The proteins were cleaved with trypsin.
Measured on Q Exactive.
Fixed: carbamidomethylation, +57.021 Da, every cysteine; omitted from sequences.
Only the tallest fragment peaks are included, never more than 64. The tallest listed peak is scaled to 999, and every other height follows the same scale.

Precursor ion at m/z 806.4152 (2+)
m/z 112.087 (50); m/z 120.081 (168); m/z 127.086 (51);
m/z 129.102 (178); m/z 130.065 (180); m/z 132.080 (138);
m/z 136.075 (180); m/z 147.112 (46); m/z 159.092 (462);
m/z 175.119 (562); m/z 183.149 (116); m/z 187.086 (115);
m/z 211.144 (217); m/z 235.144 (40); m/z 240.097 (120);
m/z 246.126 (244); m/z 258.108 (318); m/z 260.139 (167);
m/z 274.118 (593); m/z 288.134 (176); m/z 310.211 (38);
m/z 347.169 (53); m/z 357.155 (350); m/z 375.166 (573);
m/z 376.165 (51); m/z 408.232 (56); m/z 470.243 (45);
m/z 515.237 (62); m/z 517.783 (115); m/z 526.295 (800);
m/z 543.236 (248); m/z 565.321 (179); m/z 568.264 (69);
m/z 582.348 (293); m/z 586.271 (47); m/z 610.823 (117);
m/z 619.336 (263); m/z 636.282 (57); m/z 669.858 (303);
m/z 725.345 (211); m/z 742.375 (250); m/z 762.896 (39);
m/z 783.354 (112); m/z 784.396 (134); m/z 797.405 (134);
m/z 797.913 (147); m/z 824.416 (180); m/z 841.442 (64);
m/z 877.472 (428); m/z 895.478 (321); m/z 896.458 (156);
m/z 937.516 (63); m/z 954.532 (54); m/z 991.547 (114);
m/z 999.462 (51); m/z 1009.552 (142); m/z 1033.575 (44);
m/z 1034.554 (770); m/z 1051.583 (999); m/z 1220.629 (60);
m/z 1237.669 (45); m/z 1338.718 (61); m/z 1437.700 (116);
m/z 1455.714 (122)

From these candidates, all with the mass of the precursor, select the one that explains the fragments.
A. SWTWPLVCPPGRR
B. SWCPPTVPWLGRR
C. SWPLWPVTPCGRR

Candidate A, SWTWPLVCPPGRR.

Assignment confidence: 0.99
Labelled peaks: 1051.583 (y9) | 526.295 (y9++) | 1034.554 (y9-NH3) | 274.118 (b2) | 375.166 (b3) | 175.119 (y1) | 159.092 (Imm-W) | 357.155 (b3-H2O) | 669.858 (y11++) | 582.348 (y5) | 619.336 (y10++) | 742.375 (y6) | 543.236 (b4-H2O) | 246.126 (a2) | 211.144 (PL internal) | 725.345 (y6-NH3) | 824.416 (y7-NH3) | 565.321 (y5-NH3) | 288.134 (WT internal) | 260.139 (WT-CO internal) | 797.913 (precursor-NH3++) | 797.405 (precursor-H2O++) | 610.823 (y10-NH3++) | 1437.700 (b12) | 183.149 (PL-CO internal) | 517.783 (y9-NH3++) | 841.442 (y7) | 937.516 (y8-NH3) | 1338.718 (y11) | 1220.629 (y10-NH3) | 408.232 (PPGR internal) | 954.532 (y8) | 347.169 (a3) | 112.087 (Imm-R-NH3) | 470.243 (PLVC internal) | 1237.669 (y10) | 762.896 (y12++) | 310.211 (PLV internal)